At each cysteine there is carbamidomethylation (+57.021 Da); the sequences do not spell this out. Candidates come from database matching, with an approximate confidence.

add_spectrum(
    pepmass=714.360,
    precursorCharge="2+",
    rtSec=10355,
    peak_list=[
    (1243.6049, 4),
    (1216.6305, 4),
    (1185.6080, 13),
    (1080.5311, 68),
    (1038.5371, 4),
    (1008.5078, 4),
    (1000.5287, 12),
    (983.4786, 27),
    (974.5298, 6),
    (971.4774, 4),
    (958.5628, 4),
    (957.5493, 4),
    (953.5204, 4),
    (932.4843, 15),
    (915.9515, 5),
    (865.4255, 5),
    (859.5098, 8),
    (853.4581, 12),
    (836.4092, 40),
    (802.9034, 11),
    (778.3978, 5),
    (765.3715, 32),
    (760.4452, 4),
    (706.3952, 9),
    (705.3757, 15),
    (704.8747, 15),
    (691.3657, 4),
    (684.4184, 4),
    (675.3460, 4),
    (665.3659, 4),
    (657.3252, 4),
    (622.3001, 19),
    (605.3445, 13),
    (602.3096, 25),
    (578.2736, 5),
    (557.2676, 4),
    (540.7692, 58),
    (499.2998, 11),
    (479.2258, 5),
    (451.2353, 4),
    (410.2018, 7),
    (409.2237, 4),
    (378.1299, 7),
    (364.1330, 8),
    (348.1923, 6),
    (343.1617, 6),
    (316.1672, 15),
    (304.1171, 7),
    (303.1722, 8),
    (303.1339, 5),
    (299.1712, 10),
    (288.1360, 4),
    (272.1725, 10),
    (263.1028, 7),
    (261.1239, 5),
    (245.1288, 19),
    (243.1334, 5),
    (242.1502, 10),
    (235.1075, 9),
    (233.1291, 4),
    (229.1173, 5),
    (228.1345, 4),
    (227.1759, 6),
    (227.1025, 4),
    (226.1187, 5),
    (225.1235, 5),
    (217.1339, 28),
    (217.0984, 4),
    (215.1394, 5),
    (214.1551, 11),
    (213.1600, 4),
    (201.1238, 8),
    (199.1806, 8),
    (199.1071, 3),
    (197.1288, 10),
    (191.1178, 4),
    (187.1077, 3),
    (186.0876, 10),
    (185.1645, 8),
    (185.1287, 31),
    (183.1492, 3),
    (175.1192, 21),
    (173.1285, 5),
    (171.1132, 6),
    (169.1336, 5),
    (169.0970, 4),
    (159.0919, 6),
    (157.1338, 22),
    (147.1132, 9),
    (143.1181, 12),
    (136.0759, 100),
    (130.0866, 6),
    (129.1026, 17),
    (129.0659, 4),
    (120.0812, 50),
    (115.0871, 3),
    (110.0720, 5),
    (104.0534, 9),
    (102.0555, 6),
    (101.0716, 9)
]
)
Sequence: LAYPFAYGCIPR
How sure: near certain
Modifications: only the fixed ones; Molecular formula: C68H98N16O16S; Calculated mass: 1426.7067 Da; Bonds covered: 8 of 11; Cleavage: one end was not made by the enzyme
Marked peaks: 120.0812 [F immonium], 136.0759 [Y immonium], 157.1338 [a2], 175.1192 [y1], 185.1287 [b2], 217.1339 [int(PF-CO)], 233.1291 [int(YP-CO)], 235.1075 [int(AY)], 245.1288 [int(PF)], 261.1239 [int(YP)], 272.1725 [y2], 316.1672 [int(PFA)], 348.1923 [b3], 479.2258 [int(AYPF)], 540.7692 [y9++], 602.3096 [y5], 622.3001 [y10++], 765.3715 [y6], 836.4092 [y7], 865.4255 [b8-H2O], 983.4786 [y8], 1080.5311 [y9], 1243.6049 [y10]

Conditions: Experimental condition: organism: Synechococcus; treatment: cyanophage infection. The peptides result from digestion with trypsin. Tandem mass spectra were obtained on Q Exactive by means of HCD fragmentation.